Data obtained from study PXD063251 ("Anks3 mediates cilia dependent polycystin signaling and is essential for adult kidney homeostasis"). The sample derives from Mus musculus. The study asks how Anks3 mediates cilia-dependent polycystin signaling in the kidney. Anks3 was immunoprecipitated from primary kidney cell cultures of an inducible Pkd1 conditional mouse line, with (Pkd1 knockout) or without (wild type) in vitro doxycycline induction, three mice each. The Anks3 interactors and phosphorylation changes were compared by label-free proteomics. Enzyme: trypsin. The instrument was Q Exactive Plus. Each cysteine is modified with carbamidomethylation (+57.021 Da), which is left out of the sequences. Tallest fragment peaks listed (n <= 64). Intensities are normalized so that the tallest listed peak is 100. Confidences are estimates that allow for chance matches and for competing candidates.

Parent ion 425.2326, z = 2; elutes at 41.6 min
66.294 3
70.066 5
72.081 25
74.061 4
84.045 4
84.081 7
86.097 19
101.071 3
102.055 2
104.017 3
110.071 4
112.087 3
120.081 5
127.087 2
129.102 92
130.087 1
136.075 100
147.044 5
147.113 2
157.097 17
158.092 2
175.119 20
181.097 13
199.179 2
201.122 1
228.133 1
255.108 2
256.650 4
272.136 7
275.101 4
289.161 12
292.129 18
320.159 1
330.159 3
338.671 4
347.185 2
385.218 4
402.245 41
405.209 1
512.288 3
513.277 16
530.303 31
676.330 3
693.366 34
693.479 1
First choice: GVYQINR
Certainty: secure
PTMs: none | Calculated monoisotopic mass: 848.4505 Da | Error: +0.2 ppm | Explained intensity: 85% | Taxon: Mus musculus | Precursor neutral mass: 848.451 Da
Annotation:
m/z 175.119: y(1)
m/z 289.161: y(2)
m/z 402.245: y(3)
m/z 530.303: y(4)
m/z 693.366: y(5)
m/z 347.185: y(5)++
m/z 157.097: b(2)
m/z 320.159: b(3)
m/z 158.092: y(1)-NH3
m/z 272.136: y(2)-NH3
m/z 385.218: y(3)-NH3
m/z 513.277: y(4)-NH3
m/z 338.671: y(5)-NH3++
m/z 129.102: a(2)
m/z 228.133: internal IN
m/z 292.129: internal YQ
m/z 72.081: immonium V
m/z 84.045: immonium Q-NH3
m/z 86.097: immonium L/I
m/z 101.071: immonium Q
m/z 112.087: immonium R-NH3
m/z 136.075: immonium Y